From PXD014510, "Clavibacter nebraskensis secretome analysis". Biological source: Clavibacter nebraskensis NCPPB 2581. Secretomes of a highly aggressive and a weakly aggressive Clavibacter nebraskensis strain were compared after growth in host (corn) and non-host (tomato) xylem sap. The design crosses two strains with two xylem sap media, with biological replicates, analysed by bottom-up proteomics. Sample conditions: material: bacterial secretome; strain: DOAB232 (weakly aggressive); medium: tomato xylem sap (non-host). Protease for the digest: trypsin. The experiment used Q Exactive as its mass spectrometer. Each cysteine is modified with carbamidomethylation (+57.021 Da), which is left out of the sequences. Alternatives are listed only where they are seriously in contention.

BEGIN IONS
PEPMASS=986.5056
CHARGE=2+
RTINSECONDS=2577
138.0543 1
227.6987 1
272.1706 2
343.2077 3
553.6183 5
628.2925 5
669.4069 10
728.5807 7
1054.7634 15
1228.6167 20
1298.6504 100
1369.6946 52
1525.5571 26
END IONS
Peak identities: y2 = 272.1706 | y3 = 343.2077 | y7 = 669.4069 | y13 = 1298.6504 | y14 = 1369.6946
Call: VSEVSTAADQSLDAAALAPR (0.90)
Modifications: none
Calculated monoisotopic mass: 1970.9909 Da
Error: +2.9 ppm
Share of listed intensity explained: 68%
Backbone bonds with an ion: 5 of 19
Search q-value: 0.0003
Protein: Conserved membrane protein (CMN_01367, A0AAI9EJ00)
Position in protein: 335-354
Measured neutral mass: 1970.997 Da